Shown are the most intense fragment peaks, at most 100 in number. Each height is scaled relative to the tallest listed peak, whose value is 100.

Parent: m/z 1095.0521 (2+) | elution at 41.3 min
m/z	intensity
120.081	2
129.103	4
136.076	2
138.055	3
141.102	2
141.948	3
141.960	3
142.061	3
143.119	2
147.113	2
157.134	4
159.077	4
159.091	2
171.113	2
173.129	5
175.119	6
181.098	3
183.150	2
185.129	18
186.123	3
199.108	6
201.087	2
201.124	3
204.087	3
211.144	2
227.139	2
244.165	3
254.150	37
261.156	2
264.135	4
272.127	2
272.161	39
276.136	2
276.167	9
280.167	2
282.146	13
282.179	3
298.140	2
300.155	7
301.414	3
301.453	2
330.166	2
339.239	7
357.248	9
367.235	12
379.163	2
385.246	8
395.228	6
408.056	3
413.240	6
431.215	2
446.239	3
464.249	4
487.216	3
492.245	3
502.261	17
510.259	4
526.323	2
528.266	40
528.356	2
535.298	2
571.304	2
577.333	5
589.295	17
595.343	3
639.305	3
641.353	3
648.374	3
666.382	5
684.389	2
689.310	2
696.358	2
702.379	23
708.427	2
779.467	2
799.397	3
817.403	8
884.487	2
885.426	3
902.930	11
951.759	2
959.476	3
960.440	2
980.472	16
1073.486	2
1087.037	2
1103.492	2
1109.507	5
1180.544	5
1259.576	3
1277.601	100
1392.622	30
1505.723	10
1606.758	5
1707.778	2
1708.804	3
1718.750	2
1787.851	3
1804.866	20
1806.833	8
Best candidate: LASLPTTLDPAEYDISPETR (prob. 99%)
Molecular formula: C96H153N23O35
Theoretical neutral mass: 2188.0899 Da
Precursor error: -0.1 ppm
Matched intensity: 79%
Protein's organism: Equus caballus
Order taken from the database: L1-A2, P5-T6, P17-E18
Peak identities: 136.08 (immonium Y); 157.13 (a2); 159.08 (internal AS); 171.11 (internal PT-28); 173.13 (internal SL-28); 175.12 (y1); 181.10 (internal PT-18); 183.15 (internal LP-28); 185.13 (b2); 199.11 (internal PT); 201.09 (internal AE); 201.12 (internal SL); 211.14 (internal LP); 244.17 (a3); 254.15 (b3-18); 272.16 (b3); 276.17 (y2); 282.15 (internal PTT-18); 298.14 (internal PAE); 300.16 (internal PTT); 330.17 (internal TLD); 357.25 (a4); 367.24 (b4-18); 385.25 (b4); 413.24 (internal LPTT); 431.22 (internal TTLD); 502.26 (y4); 528.27 (internal PTTLD); 589.30 (y5); 639.31 (y11^2); 666.38 (b7-18); 684.39 (b7); 689.31 (internal PAEYDI); 702.38 (y6); 779.47 (b8-18); 799.40 (y7-18); 817.40 (y7); 902.93 (y16^2); 959.48 (y17^2); 980.47 (y8); 1109.51 (y9); 1180.54 (y10); 1259.58 (y11-18); 1277.60 (y11); 1392.62 (y12); 1505.72 (y13); 1606.76 (y14); 1787.85 (y16-17); 1804.87 (y16)

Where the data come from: The sample analysed here came from Equus caballus. Proteins were digested with trypsin. Mass spectrometer: Q Exactive HF. Fragmentation method: HCD.